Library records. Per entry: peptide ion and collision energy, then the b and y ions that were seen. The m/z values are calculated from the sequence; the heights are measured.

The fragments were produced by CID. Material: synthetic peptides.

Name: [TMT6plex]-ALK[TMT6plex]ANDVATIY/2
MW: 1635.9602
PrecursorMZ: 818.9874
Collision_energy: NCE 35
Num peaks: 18
301.2073 2 b1
414.2914 1 b2
478.8183 4 b5++
536.3318 70 b6++
566.3184 1 y5
585.8660 29 b7++
612.3453 1 y9++
621.3845 52 b8++
671.9084 100 b9++
728.4504 59 b10++
771.5493 6 b3
842.5864 1 b4
956.6293 1 b5
1071.6562 3 b6
1170.7247 4 b7
1223.6833 1 y9
1241.7618 3 b8
1336.7673 1 y10

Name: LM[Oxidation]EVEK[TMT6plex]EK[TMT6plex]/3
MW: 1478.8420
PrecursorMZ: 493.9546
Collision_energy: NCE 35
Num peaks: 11
261.1267 10 b2
376.2757 12 y1
390.1693 9 b3
431.7917 20 y3++
496.3130 1 y4++
505.3183 12 y2
545.8472 27 y5++
552.7941 6 b7++
610.3685 100 y6++
618.2803 2 b5
683.8862 9 y7++

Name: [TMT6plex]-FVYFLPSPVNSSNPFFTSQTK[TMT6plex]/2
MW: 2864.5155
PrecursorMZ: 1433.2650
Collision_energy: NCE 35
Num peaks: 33
476.3070 19 b2
477.3234 6 y2
605.3820 3 y3
639.3704 34 b3
692.4140 7 y4
693.3668 3 y10++
786.4388 78 b4
793.4617 15 y5
843.4385 1 y13++
891.9648 2 y14++
899.5228 100 b5
940.5301 7 y6
984.0072 9 y16++
996.5756 2 b6
1040.5493 1 y17++
1083.6077 17 b7
1087.5985 2 y7
1184.6512 47 y8
1195.6151 2 y19++
1279.7288 6 b9
1298.6942 9 y9
1385.7262 12 y10
1393.7717 5 b10
1472.7583 6 y11
1480.8037 2 b11
1567.8358 4 b12
1586.8011 13 y12
1681.8788 13 b13
1685.8696 1 y13
1782.9224 21 y14
1869.9545 4 y15
1925.9999 1 b15
1967.0072 82 y16